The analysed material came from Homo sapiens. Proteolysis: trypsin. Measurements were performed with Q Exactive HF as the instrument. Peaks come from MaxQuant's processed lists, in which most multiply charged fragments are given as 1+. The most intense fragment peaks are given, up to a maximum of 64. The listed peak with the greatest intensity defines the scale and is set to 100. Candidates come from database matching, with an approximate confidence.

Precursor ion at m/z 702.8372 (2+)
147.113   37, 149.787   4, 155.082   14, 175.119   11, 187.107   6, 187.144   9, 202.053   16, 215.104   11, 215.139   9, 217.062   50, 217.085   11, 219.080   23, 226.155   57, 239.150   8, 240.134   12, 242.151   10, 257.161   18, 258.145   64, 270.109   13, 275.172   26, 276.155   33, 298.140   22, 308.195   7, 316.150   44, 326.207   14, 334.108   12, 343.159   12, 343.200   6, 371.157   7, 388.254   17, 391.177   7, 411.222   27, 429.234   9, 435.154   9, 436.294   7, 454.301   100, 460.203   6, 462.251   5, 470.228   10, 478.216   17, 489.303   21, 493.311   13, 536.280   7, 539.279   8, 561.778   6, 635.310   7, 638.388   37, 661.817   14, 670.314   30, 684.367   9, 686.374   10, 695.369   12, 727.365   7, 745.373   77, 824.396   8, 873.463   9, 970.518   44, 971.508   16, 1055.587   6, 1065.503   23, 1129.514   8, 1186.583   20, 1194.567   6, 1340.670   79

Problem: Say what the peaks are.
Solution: y1 at 147.113 | b2-CH4SO at 155.082 | b2 at 219.080 | y2-H2O at 258.145 | b3-CH4SO at 270.109 | y2 at 276.155 | y6-NH3²⁺ at 316.150 | b3 at 334.108 | b4-CH4SO at 371.157 | y3 at 391.177 | b4 at 435.154 | y4-H2O at 460.203 | y4 at 478.216 | internal PKPAV at 493.311 | y10²⁺ at 536.280 | y7-H2O at 727.365 | y7 at 745.373 | y8 at 873.463 | y9 at 970.518 | b11 at 1129.514 | y11 at 1186.583 | b12-CH4SO at 1194.567

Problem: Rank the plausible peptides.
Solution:
1) AM(+15.99)DTPKPAVSDEK	near certain, 99%

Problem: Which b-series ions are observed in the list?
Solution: b2, b3, b4 and b11.